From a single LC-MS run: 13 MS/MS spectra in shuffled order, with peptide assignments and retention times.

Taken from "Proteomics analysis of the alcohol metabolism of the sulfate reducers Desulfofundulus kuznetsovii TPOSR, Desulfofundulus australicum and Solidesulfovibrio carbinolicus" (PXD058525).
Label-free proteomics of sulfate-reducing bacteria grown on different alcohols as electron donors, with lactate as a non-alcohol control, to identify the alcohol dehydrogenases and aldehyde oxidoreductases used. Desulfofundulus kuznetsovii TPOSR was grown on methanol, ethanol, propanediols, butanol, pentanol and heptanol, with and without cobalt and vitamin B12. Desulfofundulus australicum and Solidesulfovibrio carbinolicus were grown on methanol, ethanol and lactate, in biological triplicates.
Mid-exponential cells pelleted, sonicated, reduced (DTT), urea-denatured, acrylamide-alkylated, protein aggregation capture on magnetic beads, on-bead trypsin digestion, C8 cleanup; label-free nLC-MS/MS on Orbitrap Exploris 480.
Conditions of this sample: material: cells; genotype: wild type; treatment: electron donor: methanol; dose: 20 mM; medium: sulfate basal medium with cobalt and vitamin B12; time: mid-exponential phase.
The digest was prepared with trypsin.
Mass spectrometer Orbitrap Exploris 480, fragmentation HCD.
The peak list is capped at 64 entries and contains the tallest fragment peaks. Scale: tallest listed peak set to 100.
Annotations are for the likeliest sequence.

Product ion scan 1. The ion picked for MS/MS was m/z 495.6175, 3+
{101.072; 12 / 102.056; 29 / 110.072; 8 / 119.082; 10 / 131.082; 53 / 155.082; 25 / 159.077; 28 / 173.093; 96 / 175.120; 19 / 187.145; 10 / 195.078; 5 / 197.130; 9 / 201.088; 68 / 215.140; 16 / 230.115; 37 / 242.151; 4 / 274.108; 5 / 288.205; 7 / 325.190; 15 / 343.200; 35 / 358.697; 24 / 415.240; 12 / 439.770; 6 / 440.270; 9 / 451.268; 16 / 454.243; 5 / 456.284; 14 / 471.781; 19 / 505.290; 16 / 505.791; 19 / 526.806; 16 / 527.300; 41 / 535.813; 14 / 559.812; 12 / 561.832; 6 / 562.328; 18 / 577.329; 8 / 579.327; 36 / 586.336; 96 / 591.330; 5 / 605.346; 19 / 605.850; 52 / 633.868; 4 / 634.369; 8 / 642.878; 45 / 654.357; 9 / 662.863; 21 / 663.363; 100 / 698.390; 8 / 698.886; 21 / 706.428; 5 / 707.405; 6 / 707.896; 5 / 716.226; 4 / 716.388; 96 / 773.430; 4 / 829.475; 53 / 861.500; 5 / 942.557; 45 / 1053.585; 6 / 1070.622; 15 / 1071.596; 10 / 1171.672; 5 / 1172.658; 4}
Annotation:
  175.120 y1 +R
  288.205 y2 +L
  451.268 y3 +Y
  579.327 y4 +Q
  716.388 y5 +H
  358.697 y5++
  829.475 y6 +I
  415.240 y6++
  942.557 y7 +L
  471.781 y7++
  1070.622 y8 +Q
  535.813 y8++
  1171.672 y9 +T
  586.336 y9++
  642.878 y10++ +I
  707.405 y11++ +E
  201.088 b2 +AE
  1053.585 y8-NH3
  527.300 y8-NH3++
  577.329 y9-H2O++
  633.868 y10-H2O++
  634.369 y10-NH3++
  698.390 y11-H2O++
  698.886 y11-NH3++
  173.093 a2
  187.145 internal IT-CO
  197.130 internal IT-H2O
  215.140 internal IT
  230.115 internal TQ
  242.151 internal QL
  325.190 internal ITQ-H2O
  343.200 internal ITQ
  456.284 internal ITQL
  101.072 imm(Q)
  102.056 imm(E)
  110.072 imm(H)
First choice: AEITQLIHQYLR - almost certain
Retention time: 37.8 min

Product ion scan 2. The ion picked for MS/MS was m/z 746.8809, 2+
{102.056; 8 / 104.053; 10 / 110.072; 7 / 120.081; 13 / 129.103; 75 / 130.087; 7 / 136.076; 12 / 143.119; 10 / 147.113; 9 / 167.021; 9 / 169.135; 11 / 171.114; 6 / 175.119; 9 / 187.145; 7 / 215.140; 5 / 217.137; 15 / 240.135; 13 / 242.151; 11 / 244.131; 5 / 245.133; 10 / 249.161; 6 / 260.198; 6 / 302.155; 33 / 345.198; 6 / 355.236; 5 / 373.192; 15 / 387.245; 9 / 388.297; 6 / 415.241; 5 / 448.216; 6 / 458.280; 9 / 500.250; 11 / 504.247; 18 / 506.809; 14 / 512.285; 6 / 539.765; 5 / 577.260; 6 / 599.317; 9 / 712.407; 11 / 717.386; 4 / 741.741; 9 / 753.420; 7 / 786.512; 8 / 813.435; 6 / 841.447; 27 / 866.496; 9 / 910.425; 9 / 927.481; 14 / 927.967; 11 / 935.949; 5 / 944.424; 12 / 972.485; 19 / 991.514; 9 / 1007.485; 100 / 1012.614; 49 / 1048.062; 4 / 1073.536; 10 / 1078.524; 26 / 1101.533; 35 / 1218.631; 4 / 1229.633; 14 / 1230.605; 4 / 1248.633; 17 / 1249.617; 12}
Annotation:
  175.119 y1 +R
  448.216 y4 +GSE
  577.260 y5 +E
  910.425 y8 +YGI
  1007.485 y9 +P
  504.247 y9++
  1078.524 y10 +A
  539.765 y10++
  1248.633 y12 +GL
  245.133 b2 +LM
  302.155 b3 +G
  415.241 b4 +L
  1230.605 y12-H2O
  217.137 a2
  387.245 a4
  242.151 internal GLA
  373.192 internal MGLA
  102.056 imm(E)
  104.053 imm(M)
  136.076 imm(Y)
First choice: LMGLAPYGIEGSER - almost certain
Apparently also in the isolation window: RIDDVLEMEKPEGLIDKLK, 3+, precursor 747.75. Ions: y1 147.113, y2 260.198, y3 388.297, b4 500.250, b5 599.317, b6 712.407, y7 786.512, b7 841.447, b8 972.485, y9 1012.614, b9 1101.533, b10 1229.633
Retention time: 31.3 min

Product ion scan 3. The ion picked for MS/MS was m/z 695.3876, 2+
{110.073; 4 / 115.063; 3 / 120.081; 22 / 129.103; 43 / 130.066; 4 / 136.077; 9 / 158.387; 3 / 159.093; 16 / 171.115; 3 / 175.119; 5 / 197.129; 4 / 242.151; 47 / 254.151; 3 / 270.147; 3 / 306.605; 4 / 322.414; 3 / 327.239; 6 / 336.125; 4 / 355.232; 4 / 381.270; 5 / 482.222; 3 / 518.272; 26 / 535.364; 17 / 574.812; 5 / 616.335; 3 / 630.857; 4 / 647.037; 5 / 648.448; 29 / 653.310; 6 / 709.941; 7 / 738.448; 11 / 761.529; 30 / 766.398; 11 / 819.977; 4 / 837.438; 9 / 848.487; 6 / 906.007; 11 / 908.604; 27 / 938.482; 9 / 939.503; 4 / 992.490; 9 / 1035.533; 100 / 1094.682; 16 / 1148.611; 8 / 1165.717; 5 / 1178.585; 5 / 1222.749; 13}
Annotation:
  175.119 y1 +R
  653.310 y5
  766.398 y6 +L
  837.438 y7 +A
  938.482 y8 +T
  1035.533 y9 +P
  518.272 y9++
  1148.611 y10 +L
  574.812 y10++
  242.151 b3 +AGI
  355.232 b4 +L
  848.487 b9-H2O
  327.239 a4
  171.115 internal GI
  270.147 internal PTA
  120.081 imm(F)
First choice: AGILPTALEFMAR - almost certain
Retention time: 46.1 min

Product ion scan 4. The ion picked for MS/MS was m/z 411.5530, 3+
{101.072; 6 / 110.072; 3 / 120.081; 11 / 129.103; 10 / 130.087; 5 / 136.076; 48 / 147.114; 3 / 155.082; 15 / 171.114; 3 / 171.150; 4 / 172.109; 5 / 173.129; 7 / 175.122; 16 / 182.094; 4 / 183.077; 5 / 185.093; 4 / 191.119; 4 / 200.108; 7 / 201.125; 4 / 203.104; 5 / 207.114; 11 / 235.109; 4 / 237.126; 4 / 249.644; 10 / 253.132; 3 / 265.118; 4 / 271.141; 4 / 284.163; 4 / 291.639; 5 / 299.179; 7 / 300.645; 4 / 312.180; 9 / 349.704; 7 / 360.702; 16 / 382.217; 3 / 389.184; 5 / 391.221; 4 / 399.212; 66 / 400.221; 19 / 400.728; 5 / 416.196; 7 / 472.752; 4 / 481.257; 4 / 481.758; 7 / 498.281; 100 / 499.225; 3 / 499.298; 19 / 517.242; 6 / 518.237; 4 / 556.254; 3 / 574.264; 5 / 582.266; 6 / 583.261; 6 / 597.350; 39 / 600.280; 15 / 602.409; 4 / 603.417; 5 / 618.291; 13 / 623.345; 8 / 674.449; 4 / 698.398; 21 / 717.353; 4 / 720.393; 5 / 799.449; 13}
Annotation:
  175.122 y1 +R
  312.180 y2 +H
  399.212 y3 +S
  200.108 y3++
  498.281 y4 +V
  249.644 y4++
  597.350 y5 +V
  299.179 y5++
  698.398 y6 +T
  349.704 y6++
  799.449 y7 +T
  481.758 y8++ +Y
  271.141 b3 +QAA
  481.257 y4-NH3
  391.221 y7-H2O++
  472.752 y8-H2O++
  182.094 b2-H2O
  183.077 b2-NH3
  253.132 b3-H2O
  416.196 b4-H2O
  517.242 b5-H2O
  618.291 b6-H2O
  717.353 b7-H2O
  101.072 a1
  172.109 a2
  173.129 internal TV-CO
  185.093 internal TT-H2O
  201.125 internal TV
  203.104 internal TT
  207.114 internal AY-CO
  235.109 internal AY
  237.126 internal YT-CO
  265.118 internal YT
  110.072 imm(H)
  136.076 imm(Y)
First choice: QAAYTTVVSHR - almost certain
Retention time: 13.6 min

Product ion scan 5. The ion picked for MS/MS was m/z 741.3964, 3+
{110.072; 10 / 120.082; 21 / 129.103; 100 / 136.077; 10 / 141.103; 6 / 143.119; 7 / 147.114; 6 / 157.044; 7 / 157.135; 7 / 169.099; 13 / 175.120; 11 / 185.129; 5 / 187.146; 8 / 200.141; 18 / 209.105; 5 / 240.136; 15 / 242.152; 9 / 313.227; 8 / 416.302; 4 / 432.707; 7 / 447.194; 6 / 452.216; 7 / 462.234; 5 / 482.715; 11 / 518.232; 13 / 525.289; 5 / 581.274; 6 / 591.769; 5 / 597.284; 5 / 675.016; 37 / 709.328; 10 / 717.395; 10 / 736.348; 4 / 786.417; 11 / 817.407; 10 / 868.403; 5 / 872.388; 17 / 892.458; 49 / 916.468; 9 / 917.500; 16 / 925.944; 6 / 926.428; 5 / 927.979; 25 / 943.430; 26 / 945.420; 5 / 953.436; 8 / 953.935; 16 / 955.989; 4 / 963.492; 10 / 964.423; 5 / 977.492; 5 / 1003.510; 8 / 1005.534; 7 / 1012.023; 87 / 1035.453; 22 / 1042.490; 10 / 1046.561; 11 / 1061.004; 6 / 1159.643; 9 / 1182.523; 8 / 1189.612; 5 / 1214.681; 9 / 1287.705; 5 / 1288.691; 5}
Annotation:
  175.120 y1 +R
  416.302 y3 +IK
  717.395 y6 +GED
  917.500 y8 +SL
  1046.561 y9 +E
  1159.643 y10 +L
  1287.705 y11 +Q
  786.417 y13++ +FH
  892.458 y15++ +PD
  927.979 y16++ +A
  963.492 y17++ +A
  1012.023 y18++ +P
  675.016 y18+++
  200.141 b2 +AK
  1003.510 y18-NH3++
  240.136 internal PAA
  452.216 internal PAAPD
  110.072 imm(H)
  120.082 imm(F)
First choice: AKPAAPDFHQLESLGEDIKR - almost certain
Apparently also in the isolation window: AGQSHEPADAAFVAYQDAYGR, 3+, precursor 742.01. Ions: y5 581.274, y6 709.328, y8 943.430, b10 964.423, b11 1035.453, b12 1182.523
Retention time: 28.6 min

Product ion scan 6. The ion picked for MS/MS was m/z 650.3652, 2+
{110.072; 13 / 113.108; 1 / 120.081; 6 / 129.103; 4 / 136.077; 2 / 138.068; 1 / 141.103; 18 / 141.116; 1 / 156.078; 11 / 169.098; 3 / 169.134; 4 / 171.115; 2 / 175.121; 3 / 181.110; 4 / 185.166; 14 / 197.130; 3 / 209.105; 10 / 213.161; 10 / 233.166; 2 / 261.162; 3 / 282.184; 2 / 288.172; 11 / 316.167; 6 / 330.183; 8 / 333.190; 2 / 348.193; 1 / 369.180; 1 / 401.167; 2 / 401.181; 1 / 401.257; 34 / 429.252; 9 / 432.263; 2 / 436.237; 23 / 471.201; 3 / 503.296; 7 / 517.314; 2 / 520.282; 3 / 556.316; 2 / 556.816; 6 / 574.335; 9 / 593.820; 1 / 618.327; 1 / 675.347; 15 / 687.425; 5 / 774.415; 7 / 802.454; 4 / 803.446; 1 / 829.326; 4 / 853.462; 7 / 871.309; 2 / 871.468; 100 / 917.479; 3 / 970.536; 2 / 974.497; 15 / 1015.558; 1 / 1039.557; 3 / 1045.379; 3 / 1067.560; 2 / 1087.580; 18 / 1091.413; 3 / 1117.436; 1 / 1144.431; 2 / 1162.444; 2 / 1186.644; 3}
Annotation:
  175.121 y1 +R
  517.314 y4 +TLQ
  574.335 y5 +G
  687.425 y6 +I
  802.454 y7 +D
  917.479 y8 +D
  974.497 y9 +G
  1087.580 y10 +L
  1186.644 y11 +V
  593.820 y11++
  213.161 b2 +LV
  556.316 y5-H2O
  185.166 a2
First choice: LVLGDDIGTLQR - highly likely
Retention time: 29.3 min

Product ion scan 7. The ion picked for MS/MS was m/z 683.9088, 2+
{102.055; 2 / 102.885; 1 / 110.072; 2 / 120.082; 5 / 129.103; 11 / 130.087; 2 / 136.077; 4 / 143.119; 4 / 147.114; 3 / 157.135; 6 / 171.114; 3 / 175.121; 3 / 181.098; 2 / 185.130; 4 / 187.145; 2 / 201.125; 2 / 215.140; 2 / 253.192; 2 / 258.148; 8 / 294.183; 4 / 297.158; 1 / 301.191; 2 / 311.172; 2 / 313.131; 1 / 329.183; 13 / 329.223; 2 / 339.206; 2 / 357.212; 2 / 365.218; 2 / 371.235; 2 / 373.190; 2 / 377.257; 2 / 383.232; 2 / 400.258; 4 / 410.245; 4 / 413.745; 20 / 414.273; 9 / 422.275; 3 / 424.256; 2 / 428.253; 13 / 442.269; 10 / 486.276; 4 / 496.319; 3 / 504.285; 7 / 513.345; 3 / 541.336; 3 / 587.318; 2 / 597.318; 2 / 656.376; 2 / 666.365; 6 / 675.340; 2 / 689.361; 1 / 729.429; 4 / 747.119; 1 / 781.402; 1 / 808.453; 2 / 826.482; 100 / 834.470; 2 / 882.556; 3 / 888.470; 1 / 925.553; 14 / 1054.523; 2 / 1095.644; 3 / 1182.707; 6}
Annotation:
  175.121 y1 +R
  729.429 y7
  365.218 y7++
  826.482 y8 +P
  413.745 y8++
  925.553 y9 +V
  1095.644 y11 +GL
  185.130 b2 +AI
  329.183 b4 +SG
  442.269 b5 +L
  541.336 b6 +V
  311.172 b4-H2O
  424.256 b5-H2O
  157.135 a2
  301.191 a4
  414.273 a5
  513.345 a6
  143.119 internal GL-CO
  171.114 internal GL
  201.125 internal IS
  258.148 internal ISG
  294.183 internal VPP
First choice: AISGLVPPSSGIIR - almost certain
Retention time: 29.4 min

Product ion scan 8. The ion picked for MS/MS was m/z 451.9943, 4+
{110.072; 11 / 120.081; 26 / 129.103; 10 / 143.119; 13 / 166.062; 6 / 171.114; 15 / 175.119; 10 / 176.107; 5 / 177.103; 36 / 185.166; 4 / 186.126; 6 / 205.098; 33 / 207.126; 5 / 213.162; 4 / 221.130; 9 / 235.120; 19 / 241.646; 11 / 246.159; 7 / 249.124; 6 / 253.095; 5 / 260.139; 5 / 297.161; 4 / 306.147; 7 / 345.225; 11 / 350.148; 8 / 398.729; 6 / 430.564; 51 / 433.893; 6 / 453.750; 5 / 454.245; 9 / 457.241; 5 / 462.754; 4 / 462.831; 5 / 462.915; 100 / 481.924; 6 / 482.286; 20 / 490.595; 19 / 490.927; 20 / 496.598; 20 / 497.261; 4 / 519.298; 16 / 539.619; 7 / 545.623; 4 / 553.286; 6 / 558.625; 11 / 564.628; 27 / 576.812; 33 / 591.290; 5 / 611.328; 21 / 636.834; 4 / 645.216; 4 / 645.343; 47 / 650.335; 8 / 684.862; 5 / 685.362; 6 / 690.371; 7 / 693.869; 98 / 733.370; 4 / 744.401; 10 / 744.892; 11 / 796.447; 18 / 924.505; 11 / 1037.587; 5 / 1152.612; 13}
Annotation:
  175.119 y1 +R
  246.159 y2 +A
  345.225 y3 +V
  482.286 y4 +H
  241.646 y4++
  611.328 y5 +E
  796.447 y7 +GK
  398.729 y7++
  924.505 y8 +Q
  462.754 y8++
  1037.587 y9 +I
  519.298 y9++
  1152.612 y10 +D
  576.812 y10++
  645.343 y11++ +H
  430.564 y11+++
  693.869 y12++ +P
  462.915 y12+++
  744.401 y13++ +T
  496.598 y13+++
  545.623 y14+++ +F
  564.628 y15+++ +G
  171.114 b2 +LG
  297.161 y5-H2O++
  453.750 y8-H2O++
  454.245 y8-NH3++
  636.834 y11-NH3++
  684.862 y12-H2O++
  685.362 y12-NH3++
  143.119 a2
  177.103 internal GF-CO
  186.126 internal GK
  205.098 internal GF
  207.126 internal PH-CO
  221.130 internal FT-CO
  235.120 internal PH
  249.124 internal FT
  253.095 internal HD
  306.147 internal GFT
  350.148 internal PHD
  591.290 internal PHDIQ
  110.072 imm(H)
  120.081 imm(F)
First choice: LGFTPHDIQGKEHVAR - almost certain
Retention time: 16.7 min

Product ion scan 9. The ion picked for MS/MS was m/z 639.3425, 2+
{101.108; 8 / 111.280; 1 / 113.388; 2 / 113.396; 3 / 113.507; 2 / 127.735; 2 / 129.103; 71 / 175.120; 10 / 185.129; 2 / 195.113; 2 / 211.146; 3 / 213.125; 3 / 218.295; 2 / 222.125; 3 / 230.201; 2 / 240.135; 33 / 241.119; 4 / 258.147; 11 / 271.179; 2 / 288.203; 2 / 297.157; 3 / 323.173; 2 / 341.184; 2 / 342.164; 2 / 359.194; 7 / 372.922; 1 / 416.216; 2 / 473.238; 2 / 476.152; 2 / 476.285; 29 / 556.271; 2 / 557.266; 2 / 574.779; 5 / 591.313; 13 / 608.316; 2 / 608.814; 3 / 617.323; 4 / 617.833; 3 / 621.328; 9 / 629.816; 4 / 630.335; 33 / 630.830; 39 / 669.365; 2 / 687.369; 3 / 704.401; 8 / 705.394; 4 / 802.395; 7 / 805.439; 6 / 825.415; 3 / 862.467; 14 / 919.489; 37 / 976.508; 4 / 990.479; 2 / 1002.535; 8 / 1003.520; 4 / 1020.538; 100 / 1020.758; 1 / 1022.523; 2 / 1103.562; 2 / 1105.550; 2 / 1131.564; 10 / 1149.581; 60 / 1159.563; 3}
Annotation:
  175.120 y1 +R
  288.203 y2 +L
  476.285 y4 +ST
  591.313 y5 +D
  704.401 y6 +L
  805.439 y7 +T
  862.467 y8 +G
  919.489 y9 +G
  1020.538 y10 +T
  1149.581 y11 +E
  258.147 b2 +KE
  359.194 b3 +T
  416.216 b4 +G
  473.238 b5 +G
  687.369 b7 +TL
  802.395 b8 +D
  990.479 b10 +ST
  1103.562 b11 +L
  271.179 y2-NH3
  1002.535 y10-H2O
  1131.564 y11-H2O
  240.135 b2-H2O
  241.119 b2-NH3
  341.184 b3-H2O
  342.164 b3-NH3
  556.271 b6-H2O
  669.365 b7-H2O
  101.108 a1
  630.335 parent-H2O++
  630.830 parent-NH3++
First choice: KETGGTLDSTLR - almost certain
Retention time: 13.6 min

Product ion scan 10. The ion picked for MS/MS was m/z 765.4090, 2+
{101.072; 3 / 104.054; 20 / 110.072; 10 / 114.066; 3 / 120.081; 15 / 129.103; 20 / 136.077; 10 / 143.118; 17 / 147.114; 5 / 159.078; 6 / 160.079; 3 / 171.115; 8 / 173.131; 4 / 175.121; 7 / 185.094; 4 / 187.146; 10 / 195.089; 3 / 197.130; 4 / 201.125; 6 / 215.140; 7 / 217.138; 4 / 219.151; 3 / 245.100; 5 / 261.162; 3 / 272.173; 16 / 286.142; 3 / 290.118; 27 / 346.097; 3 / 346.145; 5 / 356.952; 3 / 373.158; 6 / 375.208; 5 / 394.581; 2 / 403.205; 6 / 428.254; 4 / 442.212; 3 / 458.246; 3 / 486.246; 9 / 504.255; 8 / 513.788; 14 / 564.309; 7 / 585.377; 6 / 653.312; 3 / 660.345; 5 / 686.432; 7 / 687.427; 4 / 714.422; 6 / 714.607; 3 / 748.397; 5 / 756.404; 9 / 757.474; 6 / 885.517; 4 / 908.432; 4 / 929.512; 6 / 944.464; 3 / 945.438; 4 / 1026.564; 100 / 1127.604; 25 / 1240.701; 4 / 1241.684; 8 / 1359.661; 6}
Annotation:
  175.121 y1 +R
  272.173 y2 +P
  585.377 y5 +SLI
  714.422 y6 +E
  929.512 y8 +SQ
  1026.564 y9 +P
  513.788 y9++
  1127.604 y10 +T
  564.309 y10++
  1240.701 y11 +L
  159.078 b2 +TG
  290.118 b3 +M
  403.205 b4 +L
  504.255 b5 +T
  945.438 b9
  486.246 b5-H2O
  375.208 a4
  756.404 parent-H2O++
  173.131 internal SL-CO
  185.094 internal PS
  187.146 internal LT-CO
  197.130 internal LT-H2O
  201.125 internal SL
  215.140 internal LT
  286.142 internal TPS
  101.072 imm(Q)
  104.054 imm(M)
First choice: TGMLTPSQESLIPR - almost certain
Retention time: 30.1 min

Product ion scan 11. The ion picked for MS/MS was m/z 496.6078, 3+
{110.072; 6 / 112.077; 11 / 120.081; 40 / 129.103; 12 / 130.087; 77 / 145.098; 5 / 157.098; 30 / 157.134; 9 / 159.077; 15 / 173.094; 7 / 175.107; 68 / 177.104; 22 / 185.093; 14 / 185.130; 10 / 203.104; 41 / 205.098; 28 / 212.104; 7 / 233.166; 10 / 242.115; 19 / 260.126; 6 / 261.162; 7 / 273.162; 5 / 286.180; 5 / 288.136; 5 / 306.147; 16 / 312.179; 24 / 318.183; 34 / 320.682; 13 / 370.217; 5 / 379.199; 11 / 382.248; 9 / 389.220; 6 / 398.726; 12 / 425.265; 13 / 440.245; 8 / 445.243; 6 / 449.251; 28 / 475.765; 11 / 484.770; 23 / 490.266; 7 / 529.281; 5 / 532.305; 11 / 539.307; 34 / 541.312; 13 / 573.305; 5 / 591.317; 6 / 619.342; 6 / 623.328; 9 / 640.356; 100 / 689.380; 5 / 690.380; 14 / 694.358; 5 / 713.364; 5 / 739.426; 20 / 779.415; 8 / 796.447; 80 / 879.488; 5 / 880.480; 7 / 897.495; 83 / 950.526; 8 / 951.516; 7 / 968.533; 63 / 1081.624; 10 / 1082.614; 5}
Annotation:
  312.179 y2 +HR
  425.265 y3 +I
  539.307 y4 +N
  640.356 y5 +T
  320.682 y5++
  739.426 y6 +V
  370.217 y6++
  796.447 y7 +G
  398.726 y7++
  897.495 y8 +T
  449.251 y8++
  968.533 y9 +A
  484.770 y9++
  1081.624 y10 +L
  541.312 y10++
  203.104 b2 +TT
  260.126 b3 +G
  591.317 b6 +FLA
  623.328 y5-NH3
  779.415 y7-NH3
  879.488 y8-H2O
  440.245 y8-H2O++
  950.526 y9-H2O
  475.765 y9-H2O++
  532.305 y10-H2O++
  185.093 b2-H2O
  242.115 b3-H2O
  573.305 b6-H2O
  175.107 a2
  129.103 internal GV-CO
  145.098 internal AT-CO
  157.098 internal GV
  157.134 internal LA-CO
  159.077 internal TG
  173.094 internal AT
  177.104 internal GF-CO
  185.130 internal LA
  205.098 internal GF
  233.166 internal FL-CO
  261.162 internal FL
  286.180 internal LAT
  288.136 internal TGF-H2O
  306.147 internal TGF
  318.183 internal GFL
  389.220 internal GFLA
  110.072 imm(H)
  120.081 imm(F)
First choice: TTGFLATGVTNIHR - almost certain
Retention time: 24.7 min

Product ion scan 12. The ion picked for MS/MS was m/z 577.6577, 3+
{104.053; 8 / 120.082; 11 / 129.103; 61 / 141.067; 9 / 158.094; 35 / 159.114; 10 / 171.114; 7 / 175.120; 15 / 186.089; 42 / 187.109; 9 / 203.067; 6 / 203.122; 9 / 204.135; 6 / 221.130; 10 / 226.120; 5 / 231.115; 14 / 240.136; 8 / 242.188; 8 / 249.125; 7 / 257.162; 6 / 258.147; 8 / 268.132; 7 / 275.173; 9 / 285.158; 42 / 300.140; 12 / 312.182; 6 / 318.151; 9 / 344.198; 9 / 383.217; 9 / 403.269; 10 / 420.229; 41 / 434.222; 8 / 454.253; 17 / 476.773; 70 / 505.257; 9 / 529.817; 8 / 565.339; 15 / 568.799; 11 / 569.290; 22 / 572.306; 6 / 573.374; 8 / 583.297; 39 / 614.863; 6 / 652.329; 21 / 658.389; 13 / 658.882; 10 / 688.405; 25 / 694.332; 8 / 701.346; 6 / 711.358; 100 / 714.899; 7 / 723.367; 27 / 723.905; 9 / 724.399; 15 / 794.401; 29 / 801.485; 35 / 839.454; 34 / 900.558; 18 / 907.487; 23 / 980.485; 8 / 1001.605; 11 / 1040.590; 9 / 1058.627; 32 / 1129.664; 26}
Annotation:
  204.135 y2 +GK
  275.173 y3 +A
  403.269 y4 +K
  573.374 y6 +AV
  688.405 y7 +D
  801.485 y8 +I
  900.558 y9 +V
  1001.605 y10 +T
  1058.627 y11 +G
  529.817 y11++
  1129.664 y12 +A
  565.339 y12++
  658.389 y14++ +SV
  723.905 y15++ +M
  186.089 b2 +NA
  285.158 b3 +V
  129.103 y1-H2O
  187.109 y2-NH3
  258.147 y3-NH3
  714.899 y15-H2O++
  268.132 b3-NH3
  158.094 a2
  257.162 a3
  300.140 internal VMS-H2O
  318.151 internal VMS
  104.053 imm(M)
First choice: NAVMSVAGTVIDAVKAGK - almost certain
Apparently also in the isolation window: FTLAAFAAMGR, 2+, precursor 578.31. Ions: y1 175.120, b2 249.125, y4 434.222, y5 505.257, y6 652.329, y7 723.367, y8 794.401, y9 907.487
Retention time: 39.9 min

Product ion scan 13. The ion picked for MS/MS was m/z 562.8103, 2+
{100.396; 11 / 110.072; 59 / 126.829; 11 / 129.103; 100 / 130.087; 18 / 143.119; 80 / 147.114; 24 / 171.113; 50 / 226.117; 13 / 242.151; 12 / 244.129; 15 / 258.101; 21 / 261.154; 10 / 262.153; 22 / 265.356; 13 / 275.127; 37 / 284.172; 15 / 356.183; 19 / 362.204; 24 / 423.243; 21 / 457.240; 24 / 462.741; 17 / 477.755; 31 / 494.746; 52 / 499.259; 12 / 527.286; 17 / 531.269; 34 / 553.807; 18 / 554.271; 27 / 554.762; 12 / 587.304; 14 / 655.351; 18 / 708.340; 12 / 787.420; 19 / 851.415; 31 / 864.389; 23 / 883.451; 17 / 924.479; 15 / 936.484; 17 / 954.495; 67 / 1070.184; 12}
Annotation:
  147.114 y1 +K
  284.172 y2 +H
  655.351 y5 +DKQ
  883.451 y7 +DI
  954.495 y8 +A
  477.755 y8++
  527.286 y9++ +V
  171.113 b2 +AV
  242.151 b3 +A
  129.103 y1-H2O
  130.087 y1-NH3
  936.484 y8-H2O
  143.119 a2
  553.807 parent-H2O++
  244.129 internal DK
  110.072 imm(H)
First choice: AVADIDKQHK - almost certain
Retention time: 7.7 min